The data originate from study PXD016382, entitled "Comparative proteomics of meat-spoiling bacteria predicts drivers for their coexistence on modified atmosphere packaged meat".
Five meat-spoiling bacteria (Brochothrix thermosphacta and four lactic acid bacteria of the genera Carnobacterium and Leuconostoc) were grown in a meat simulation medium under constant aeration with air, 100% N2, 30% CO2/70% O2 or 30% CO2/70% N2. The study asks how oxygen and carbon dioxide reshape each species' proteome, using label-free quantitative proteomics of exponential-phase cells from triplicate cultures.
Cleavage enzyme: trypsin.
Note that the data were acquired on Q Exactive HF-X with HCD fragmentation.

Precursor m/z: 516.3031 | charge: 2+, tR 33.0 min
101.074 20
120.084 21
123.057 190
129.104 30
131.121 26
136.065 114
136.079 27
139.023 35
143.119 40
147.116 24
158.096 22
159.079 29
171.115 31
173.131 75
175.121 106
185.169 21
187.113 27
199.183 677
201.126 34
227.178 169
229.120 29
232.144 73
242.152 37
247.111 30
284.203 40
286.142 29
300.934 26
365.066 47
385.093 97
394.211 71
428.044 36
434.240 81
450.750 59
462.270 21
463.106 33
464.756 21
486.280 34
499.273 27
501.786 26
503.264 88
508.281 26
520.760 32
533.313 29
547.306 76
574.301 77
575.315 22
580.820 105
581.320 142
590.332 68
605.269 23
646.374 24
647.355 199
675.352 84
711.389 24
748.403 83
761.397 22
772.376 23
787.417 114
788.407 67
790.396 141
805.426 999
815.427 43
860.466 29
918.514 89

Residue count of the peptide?
Its length is 11 residues.

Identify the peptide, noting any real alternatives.
IIGTGGVTTGR [99%]

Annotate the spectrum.
int. IG-CO 143.119 | y1-NH3+ 158.096 | int. GT 159.079 | int. IG 171.115 | int. VT-CO 173.131 | y1+ 175.121 | a2+ 199.183 | int. VT 201.126 | b2+ 227.178 | y2+ 232.144 | b3+ 284.203 | y9-H2O++ 394.211 | y4+ 434.240 | y10-H2O++ 450.750 | y5+ 533.313 | y6+ 590.332 | y7+ 647.355 | y8+ 748.403 | y9-H2O+ 787.417 | y9-NH3+ 788.407 | y9+ 805.426 | y10+ 918.514
Likely also present: GALDTAGVDGR, charge 2, m/z 516.27; its peaks: b3+ 242.152 | y5+ 503.264 | y6+ 574.301 | y7+ 675.352